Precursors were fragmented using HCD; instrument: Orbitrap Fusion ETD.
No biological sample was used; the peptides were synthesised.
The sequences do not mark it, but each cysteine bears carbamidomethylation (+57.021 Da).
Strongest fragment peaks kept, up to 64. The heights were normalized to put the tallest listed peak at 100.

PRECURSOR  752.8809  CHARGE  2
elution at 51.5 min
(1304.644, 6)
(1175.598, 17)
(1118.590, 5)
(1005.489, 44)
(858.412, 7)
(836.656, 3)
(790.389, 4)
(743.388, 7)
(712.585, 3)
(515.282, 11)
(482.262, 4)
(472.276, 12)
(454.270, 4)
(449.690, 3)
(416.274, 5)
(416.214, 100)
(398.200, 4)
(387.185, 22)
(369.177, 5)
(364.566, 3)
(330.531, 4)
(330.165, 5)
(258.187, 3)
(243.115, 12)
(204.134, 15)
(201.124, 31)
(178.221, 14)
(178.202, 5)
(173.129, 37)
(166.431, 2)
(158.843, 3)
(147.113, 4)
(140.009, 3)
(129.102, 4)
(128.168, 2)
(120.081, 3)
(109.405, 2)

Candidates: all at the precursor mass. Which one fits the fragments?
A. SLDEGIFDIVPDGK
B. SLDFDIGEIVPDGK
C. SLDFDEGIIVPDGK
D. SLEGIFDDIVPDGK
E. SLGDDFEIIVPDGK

D, namely SLEGIFDDIVPDGK. Counting the matched b and y ions gives 7 for A, 6 for B, 6 for C, 13 for D and 6 for E.

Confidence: high
Peak annotations:
  120.081 Imm-F
  129.102 y1-H2O
  147.113 y1
  173.129 a2
  201.124 b2
  204.134 y2
  330.165 b3
  369.177 b4-H2O
  387.185 b4
  398.200 y4-H2O
  416.214 y4
  482.262 b5-H2O
  515.282 y5
  743.388 y7
  858.412 y8
  1005.489 y9
  1118.590 y10
  1175.598 y11
  1304.644 y12